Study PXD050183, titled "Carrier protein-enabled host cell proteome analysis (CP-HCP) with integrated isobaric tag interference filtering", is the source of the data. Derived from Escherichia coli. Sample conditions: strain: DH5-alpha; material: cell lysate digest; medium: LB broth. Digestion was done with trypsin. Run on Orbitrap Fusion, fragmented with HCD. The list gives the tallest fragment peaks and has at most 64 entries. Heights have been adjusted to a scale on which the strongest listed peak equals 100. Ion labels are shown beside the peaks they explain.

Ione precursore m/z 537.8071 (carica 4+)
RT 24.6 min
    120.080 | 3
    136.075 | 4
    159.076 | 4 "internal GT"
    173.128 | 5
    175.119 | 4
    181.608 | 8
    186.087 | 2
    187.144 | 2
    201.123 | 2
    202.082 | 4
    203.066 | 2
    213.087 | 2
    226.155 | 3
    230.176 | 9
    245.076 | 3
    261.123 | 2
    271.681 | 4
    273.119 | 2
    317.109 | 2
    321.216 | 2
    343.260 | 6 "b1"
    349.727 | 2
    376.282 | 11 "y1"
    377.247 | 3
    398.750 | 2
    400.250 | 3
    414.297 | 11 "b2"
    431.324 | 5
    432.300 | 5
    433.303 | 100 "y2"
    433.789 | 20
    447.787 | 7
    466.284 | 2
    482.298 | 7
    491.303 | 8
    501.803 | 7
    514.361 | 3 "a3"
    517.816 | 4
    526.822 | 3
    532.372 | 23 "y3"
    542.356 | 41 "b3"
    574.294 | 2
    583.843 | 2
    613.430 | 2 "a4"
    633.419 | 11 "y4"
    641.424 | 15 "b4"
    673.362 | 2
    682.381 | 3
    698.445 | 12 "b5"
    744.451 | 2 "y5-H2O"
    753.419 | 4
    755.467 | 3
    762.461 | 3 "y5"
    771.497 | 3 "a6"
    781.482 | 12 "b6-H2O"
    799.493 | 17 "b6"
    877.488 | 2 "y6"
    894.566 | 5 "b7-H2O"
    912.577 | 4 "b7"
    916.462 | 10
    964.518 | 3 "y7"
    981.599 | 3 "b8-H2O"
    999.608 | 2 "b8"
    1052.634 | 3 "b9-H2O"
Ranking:
  (tmt)-IAQVGTISANSDETVGK(tmt) - firm
Molecular formula: C86[13C]8H160N22[15N]2O32
Theoretical neutral mass: 2147.1840 Da
Precursor mass error: +7.1 ppm
Explained intensity: 64%
Backbone bonds with an ion: 15 of 16
From protein: Chaperonin GroEL (groEL, P0A6F7)
Location: 144-160
Termini: one end was not made by the enzyme